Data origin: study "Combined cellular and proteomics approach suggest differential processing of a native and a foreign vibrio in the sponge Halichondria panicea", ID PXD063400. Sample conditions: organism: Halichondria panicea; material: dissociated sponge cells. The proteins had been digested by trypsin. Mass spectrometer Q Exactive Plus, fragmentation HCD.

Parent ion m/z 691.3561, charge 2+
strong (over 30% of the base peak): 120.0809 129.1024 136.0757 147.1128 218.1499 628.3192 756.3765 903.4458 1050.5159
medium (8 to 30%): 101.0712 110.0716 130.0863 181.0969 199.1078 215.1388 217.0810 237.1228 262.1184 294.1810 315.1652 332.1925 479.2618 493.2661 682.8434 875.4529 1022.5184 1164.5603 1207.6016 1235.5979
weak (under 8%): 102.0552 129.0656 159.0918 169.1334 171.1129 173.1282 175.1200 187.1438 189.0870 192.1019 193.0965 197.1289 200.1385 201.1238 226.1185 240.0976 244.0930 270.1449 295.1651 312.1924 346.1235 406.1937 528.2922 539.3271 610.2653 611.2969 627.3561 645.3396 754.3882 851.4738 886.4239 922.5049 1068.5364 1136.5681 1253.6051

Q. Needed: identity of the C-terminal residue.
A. It is lysine (K).

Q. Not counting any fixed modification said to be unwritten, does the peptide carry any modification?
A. Nope.

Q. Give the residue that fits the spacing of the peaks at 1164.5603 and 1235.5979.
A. The observed gap, 71.0376, agrees with the residue mass of alanine (A), 71.0371.

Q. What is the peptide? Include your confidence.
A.
1) RLWGENFFNAK [very high]

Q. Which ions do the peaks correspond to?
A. 120.0809 is immonium F, 129.1024 is y1-H2O, 903.4458 is b7, 147.1128 is y1, 218.1499 is y2, 756.3765 is b6, 1050.5159 is b8, 1164.5603 is b9, 130.0863 is y1-NH3, 332.1925 is y3, 1022.5184 is a8, 875.4529 is a7, 1207.6016 is a10, 315.1652 is y3-NH3, 1235.5979 is b10, 262.1184 is int. NF, 479.2618 is y4, 682.8434 is p-NH3^2, 200.1385 is y2-H2O, 201.1238 is y2-NH3, 102.0552 is immonium E, 1136.5681 is a9, 159.0918 is immonium W, 886.4239 is b7-NH3, 244.0930 is int. EN

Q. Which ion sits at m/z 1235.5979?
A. That peak, m/z 1235.5979, is b10: the first 10 residues (RLWGENFFNA), charge 1+.

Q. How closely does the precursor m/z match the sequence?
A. Since the calculated m/z is 691.3542, the error works out to +2.7 ppm.

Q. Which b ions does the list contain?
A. b6, b7, b8, b9 and b10.

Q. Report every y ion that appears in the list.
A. y1, y2, y3 and y4.